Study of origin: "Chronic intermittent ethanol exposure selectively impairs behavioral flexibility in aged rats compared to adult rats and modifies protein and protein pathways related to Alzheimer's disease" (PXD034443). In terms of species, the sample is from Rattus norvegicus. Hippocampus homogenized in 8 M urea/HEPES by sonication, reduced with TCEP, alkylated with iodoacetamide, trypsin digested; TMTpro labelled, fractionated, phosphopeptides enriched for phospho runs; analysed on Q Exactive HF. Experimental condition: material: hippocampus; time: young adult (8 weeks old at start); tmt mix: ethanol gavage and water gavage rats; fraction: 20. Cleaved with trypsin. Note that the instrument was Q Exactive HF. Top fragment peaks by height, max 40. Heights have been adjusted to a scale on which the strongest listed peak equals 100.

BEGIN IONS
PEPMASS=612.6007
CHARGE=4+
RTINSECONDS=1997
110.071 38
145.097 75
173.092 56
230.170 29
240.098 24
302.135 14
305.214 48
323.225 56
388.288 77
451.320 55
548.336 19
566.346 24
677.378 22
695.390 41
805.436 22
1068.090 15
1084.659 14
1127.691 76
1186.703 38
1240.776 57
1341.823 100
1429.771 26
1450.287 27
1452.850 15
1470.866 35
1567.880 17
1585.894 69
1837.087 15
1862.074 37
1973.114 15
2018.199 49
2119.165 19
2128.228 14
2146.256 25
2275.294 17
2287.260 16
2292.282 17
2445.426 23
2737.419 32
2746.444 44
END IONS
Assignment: TAEQK[TMTpro]DETLK[TMTpro]EDK[TMTpro] (prob. 0.99)
Mods: a TMTpro tag on K5, a TMTpro tag on K10 and a TMTpro tag on K13; Formula: C87[13C]21H182N20[15N]6O36; Calculated monoisotopic mass: 2446.3737 Da; Cleavages seen: 11 of 12; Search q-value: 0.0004; Order taken from the database: T1-A2
Peak labels:
  451.320 y1
  566.346 y2
  695.390 y3
  1127.691 y4
  1240.776 y5
  1341.823 y6
  1470.866 y7
  1585.894 y8
  2018.199 y9
  2146.256 y10
  2275.294 y11
  173.092 b2
  302.135 b3
  548.336 y2-H2O
  677.378 y3-H2O
  1452.850 y7-H2O
  1567.880 y8-H2O
  2128.228 y10-H2O
  145.097 a2
  805.436 internal EQK[TMTpro]D
  305.214 tag ion